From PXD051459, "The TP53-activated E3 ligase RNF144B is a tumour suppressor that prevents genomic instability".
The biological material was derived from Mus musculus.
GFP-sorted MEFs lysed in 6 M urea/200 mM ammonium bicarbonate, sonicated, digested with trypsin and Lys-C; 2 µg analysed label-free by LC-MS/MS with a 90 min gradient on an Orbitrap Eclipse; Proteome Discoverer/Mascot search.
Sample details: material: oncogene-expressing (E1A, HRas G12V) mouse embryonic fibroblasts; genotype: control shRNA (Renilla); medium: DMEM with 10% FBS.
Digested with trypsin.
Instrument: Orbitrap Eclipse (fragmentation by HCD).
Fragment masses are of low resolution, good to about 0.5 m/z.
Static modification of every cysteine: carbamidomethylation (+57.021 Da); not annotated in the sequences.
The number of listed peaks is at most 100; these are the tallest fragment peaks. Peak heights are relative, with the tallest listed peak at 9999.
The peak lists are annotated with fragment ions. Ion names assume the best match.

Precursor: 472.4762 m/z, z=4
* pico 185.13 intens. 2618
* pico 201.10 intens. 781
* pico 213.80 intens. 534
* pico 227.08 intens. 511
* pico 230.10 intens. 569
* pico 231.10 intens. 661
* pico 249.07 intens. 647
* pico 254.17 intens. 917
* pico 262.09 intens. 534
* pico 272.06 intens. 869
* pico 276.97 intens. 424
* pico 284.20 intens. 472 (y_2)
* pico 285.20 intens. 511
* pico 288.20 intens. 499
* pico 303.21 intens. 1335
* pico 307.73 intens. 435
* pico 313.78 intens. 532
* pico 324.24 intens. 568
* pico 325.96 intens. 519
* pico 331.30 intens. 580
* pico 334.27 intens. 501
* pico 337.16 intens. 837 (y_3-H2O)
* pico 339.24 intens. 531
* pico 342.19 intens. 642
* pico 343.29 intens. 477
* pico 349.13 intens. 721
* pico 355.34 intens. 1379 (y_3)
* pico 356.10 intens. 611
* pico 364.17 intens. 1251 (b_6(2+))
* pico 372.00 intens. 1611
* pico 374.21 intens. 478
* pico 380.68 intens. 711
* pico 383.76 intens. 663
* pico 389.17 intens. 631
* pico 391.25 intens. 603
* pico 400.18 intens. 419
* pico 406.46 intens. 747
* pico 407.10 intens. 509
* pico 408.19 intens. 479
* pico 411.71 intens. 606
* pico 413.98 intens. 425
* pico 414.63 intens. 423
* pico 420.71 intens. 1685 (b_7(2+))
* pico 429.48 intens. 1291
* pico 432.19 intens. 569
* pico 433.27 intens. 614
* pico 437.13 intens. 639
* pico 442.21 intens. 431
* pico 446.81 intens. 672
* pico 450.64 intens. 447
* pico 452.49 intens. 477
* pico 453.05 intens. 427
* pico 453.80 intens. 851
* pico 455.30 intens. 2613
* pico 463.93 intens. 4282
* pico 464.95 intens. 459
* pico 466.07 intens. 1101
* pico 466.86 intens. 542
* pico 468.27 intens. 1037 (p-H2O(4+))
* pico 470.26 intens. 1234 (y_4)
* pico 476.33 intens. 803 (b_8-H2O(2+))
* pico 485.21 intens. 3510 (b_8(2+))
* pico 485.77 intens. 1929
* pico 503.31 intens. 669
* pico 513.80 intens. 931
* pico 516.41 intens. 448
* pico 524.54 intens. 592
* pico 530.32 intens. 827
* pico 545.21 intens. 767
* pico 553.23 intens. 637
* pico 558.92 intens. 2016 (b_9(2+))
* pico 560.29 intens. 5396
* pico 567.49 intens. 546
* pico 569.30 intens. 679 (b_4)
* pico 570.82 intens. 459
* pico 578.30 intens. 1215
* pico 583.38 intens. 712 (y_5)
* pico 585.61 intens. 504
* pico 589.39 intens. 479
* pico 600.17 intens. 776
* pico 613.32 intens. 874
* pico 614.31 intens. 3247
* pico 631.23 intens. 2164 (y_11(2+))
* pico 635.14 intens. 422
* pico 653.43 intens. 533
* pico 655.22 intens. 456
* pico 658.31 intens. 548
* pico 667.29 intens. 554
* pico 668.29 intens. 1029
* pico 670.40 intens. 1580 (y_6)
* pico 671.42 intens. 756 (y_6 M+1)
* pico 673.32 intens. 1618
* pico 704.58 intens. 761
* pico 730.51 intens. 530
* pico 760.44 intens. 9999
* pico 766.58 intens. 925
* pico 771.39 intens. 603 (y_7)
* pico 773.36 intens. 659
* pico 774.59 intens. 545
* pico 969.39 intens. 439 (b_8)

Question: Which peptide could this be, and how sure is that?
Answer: RCHDGTLEFTSIDAHK [0.99]